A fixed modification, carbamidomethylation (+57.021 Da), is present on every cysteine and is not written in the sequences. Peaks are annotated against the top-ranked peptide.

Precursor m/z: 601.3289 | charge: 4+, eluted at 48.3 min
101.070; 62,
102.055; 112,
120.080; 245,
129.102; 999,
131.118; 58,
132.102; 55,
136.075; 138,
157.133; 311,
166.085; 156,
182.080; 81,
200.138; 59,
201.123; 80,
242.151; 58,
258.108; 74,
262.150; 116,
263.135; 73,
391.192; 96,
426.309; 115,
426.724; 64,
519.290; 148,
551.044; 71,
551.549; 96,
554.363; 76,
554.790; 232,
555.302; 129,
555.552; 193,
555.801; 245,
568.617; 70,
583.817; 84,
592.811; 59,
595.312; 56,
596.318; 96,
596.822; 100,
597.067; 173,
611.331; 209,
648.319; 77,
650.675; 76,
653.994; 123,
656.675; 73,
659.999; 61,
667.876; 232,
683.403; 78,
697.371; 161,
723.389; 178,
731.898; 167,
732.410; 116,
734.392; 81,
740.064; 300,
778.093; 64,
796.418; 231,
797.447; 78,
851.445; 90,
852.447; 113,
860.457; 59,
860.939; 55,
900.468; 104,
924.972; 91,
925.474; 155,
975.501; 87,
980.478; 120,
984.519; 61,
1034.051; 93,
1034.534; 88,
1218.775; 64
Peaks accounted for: 262.150 (y2); 391.192 (y3); 519.290 (y4); 851.445 (y7); 980.478 (y8); 554.790 (y9++); 611.331 (y10++); 667.876 (y11++); 731.898 (y12++); 796.418 (y13++); 860.457 (y14++); 924.972 (y15++); 697.371 (y17+++); 740.064 (y18+++); 555.302 (y18++++); 426.309 (b4); 554.363 (b5); 683.403 (b6); 723.389 (y12-NH3++); 157.133 (a2); 596.822 (precursor-H2O++++); 597.067 (precursor-NH3++++); 242.151 (internal LQ); 258.108 (internal QE); 101.070 (imm(Q)); 102.055 (imm(E)); 120.080 (imm(F)); 555.552 (y18++++ M+1); 555.801 (y18++++ M+2); 925.474 (y15++ M+1)
Shortlist:
1) ALKLQEQEQLLKEGFQKESR	0.99
Mods: none; Formula: C105H176N30O34; Monoisotopic mass: 2401.2965 Da; Intensity explained: 55%; Taxon: Homo sapiens; Observed mass: 2401.286 Da

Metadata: Material from Homo sapiens was analysed. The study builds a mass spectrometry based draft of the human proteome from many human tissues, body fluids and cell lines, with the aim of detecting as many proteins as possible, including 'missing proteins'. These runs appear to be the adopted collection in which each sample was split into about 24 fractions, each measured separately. The method of fragmentation was HCD.